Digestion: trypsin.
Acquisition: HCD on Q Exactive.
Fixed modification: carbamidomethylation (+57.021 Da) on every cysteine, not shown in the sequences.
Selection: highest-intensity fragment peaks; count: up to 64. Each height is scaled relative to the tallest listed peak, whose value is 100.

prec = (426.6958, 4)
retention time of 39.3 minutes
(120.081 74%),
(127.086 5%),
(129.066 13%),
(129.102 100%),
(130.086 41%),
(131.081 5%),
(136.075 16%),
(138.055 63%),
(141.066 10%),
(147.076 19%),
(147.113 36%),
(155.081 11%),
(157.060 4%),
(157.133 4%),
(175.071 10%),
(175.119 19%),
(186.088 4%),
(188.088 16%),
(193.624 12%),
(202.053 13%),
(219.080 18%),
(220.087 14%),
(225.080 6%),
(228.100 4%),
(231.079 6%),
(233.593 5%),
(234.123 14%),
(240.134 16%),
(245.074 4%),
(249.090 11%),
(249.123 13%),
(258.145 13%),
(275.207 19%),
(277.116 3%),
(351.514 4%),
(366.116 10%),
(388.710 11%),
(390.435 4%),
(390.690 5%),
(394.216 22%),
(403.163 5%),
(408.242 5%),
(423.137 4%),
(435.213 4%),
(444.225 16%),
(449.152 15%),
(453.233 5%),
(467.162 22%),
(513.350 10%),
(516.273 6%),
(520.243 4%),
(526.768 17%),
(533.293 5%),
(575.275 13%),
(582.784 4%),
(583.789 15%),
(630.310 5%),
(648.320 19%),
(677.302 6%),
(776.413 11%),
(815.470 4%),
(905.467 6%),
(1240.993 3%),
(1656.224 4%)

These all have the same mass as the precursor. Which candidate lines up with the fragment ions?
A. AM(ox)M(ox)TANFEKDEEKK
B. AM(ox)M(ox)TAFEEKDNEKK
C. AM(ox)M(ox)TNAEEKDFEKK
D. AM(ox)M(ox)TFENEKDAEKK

AM(ox)M(ox)TANFEKDEEKK (A). Number of matched b and y ions: 14 for A, 6 for B, 7 for C and 5 for D.

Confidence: 99%
Ion assignments: 120.081 = Imm-F; 129.102 = y1-H2O; 130.086 = y1-NH3; 147.113 = y1; 155.081 = b2-CH4SO; 186.088 = AN internal; 193.624 = y3-H2O²⁺; 219.080 = b2; 231.079 = M(ox)T-H2O internal; 249.090 = M(ox)T internal; 249.123 = FE-CO internal; 258.145 = y4-H2O²⁺; 275.207 = y2; 277.116 = FE internal; 351.514 = y8³⁺; 366.116 = b3; 388.710 = y6²⁺; 403.163 = b4-CH4SO; 444.225 = y7-H2O²⁺; 449.152 = b4-H2O; 453.233 = y7²⁺; 467.162 = b4; 516.273 = y4-NH3; 520.243 = FEKD internal; 526.768 = y8²⁺; 533.293 = y4; 575.275 = y9-NH3²⁺; 583.789 = y9²⁺; 630.310 = y5-H2O; 648.320 = y5; 776.413 = y6; 905.467 = y7